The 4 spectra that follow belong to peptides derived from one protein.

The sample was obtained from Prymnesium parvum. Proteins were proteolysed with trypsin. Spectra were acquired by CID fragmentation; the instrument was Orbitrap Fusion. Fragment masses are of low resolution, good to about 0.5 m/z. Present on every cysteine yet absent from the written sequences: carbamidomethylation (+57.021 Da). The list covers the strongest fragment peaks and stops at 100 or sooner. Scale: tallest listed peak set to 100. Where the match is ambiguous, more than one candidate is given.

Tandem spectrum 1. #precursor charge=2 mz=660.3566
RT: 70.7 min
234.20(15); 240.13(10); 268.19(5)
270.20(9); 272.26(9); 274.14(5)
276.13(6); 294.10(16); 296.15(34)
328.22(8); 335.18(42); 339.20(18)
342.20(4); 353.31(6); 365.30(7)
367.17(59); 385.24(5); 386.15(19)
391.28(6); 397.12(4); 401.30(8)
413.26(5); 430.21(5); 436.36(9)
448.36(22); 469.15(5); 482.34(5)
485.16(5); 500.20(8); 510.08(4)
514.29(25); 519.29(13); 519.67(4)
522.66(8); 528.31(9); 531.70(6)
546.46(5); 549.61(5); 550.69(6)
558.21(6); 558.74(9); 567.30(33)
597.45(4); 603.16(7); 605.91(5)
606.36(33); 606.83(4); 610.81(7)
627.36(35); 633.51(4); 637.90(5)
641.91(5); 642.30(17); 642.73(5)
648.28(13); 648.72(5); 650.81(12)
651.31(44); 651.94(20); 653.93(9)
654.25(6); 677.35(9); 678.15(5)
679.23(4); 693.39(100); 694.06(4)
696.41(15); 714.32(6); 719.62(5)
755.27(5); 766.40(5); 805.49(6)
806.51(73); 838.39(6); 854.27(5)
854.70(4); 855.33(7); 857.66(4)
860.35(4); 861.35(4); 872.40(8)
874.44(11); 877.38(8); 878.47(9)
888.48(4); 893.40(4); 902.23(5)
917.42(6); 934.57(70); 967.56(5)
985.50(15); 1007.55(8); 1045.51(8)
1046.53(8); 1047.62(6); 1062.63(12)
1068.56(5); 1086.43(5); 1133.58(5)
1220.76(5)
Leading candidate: VSAQQLSSALTSK
Probability: 0.99
Assignments:
234.20	y2
240.13	b3-H2O
335.18	y3
386.15	b4
448.36	y4
514.29	b5
519.29	y5
567.30	y11++
606.36	y6
610.81	y12++
627.36	b6
651.31	prec-H2O++
693.39	y7
696.41	b7-H2O
714.32	b7
806.51	y8
855.33	b9-NH3
872.40	b9
934.57	y9
967.56	b10-H2O
985.50	b10
1062.63	y10
1068.56	b11-H2O
1133.58	y11

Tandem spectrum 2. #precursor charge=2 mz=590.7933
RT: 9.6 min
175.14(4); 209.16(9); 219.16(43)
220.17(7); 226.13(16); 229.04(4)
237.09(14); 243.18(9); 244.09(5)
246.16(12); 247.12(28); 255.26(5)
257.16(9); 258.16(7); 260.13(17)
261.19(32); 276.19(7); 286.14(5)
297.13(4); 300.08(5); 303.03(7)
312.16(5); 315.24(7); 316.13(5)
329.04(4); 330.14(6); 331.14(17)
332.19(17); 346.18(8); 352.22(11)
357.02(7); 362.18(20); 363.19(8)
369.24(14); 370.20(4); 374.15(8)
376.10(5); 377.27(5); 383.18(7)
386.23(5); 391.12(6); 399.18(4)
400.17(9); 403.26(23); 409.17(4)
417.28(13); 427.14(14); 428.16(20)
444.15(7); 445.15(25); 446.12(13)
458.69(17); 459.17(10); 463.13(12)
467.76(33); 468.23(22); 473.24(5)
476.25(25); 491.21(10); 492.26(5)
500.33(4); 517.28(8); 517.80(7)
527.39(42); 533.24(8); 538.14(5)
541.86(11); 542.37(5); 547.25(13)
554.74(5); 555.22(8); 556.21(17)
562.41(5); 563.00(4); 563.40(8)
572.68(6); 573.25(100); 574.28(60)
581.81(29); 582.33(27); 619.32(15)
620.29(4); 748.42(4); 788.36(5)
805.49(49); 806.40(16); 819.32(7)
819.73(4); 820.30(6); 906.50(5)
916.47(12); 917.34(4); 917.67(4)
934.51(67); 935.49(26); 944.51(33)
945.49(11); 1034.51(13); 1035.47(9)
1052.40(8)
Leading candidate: FVEGEKESQK
Probability: 0.99
Assignments:
219.16	a2
229.04	b2-H2O
247.12	b2
257.16	y2-H2O
362.18	y3
376.10	b3
403.26	y7++
467.76	y8++
473.24	y4-H2O
491.21	y4
517.28	y9++
562.41	b5
581.81	prec-H2O++
619.32	y5
620.29	y5 isotope
748.42	y6
788.36	y7-NH3
805.49	y7
806.40	y7 isotope
819.32	b7
906.50	b8
916.47	y8-H2O
934.51	y8
935.49	y8 isotope
1034.51	b9
1035.47	b9 isotope

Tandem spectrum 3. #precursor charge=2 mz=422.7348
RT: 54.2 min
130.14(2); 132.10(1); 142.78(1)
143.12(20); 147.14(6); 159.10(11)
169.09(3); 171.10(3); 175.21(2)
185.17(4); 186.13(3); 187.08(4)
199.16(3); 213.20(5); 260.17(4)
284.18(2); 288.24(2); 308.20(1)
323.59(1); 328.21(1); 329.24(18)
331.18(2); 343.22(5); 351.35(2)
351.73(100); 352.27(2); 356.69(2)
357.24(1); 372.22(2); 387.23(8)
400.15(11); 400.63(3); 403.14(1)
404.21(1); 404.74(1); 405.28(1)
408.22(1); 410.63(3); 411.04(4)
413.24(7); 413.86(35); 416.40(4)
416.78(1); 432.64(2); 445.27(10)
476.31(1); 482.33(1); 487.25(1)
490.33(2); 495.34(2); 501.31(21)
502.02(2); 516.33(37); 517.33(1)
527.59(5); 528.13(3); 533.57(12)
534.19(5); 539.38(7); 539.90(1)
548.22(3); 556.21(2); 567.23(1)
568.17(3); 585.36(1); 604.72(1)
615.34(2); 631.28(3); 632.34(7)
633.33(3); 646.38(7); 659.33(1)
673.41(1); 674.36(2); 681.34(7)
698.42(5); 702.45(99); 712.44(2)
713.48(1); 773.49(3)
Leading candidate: AAWANALK
Probability: 0.99
Assignments:
143.12	b2
147.14	y1
159.10	imm. W
260.17	y2
329.24	b3
331.18	y3
351.73	y6++
372.22	a4
387.23	y7++
400.15	b4
413.86	prec-H2O++
445.27	y4
516.33	y5
517.33	y5 isotope
681.34	b7-NH3
698.42	b7
702.45	y6
773.49	y7

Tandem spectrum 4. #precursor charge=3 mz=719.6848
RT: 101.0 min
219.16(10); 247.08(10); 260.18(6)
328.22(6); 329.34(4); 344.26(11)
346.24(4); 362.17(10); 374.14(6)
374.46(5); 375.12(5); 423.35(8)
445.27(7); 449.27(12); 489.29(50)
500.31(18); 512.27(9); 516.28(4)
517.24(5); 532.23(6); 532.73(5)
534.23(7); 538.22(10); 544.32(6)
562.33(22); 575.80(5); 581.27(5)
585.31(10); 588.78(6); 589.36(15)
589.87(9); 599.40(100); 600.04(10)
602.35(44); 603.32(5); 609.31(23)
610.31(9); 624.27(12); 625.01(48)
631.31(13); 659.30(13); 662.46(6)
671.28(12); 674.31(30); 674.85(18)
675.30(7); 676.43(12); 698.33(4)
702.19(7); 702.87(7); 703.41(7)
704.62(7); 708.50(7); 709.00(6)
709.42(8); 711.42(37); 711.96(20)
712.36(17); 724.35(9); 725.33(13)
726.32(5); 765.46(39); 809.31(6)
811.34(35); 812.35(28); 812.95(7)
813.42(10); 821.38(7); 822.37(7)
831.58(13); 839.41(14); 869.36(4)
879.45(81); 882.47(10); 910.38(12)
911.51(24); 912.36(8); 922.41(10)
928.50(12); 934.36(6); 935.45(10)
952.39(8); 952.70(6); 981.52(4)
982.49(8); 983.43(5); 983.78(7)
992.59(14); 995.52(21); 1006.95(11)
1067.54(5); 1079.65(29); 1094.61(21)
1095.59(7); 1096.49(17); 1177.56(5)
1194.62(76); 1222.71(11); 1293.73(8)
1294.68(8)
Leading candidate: FHAPDGVPLELAVSDADFEK
Probability: 0.99
Assignments:
328.22	a3
423.35	y3
532.23	b10++
538.22	y4
588.78	b11++
609.31	y5
610.31	y5 isotope
624.27	b12++
674.31	b13++
724.35	y6 or b7
811.34	y7
821.38	b8
910.38	y8
934.36	b9
981.52	y9
1094.61	y10
1095.59	y10 isotope

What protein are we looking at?
Uncharacterized protein (AB1Y20_023197, A0AB34JER7).

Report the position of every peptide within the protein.
FHAPDGVPLELAVSDADFEK (38-57), FVEGEKESQK (336-345), VSAQQLSSALTSK (361-373), AAWANALK (1191-1198).

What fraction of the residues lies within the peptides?
51 of 1416 residues, which is 4%.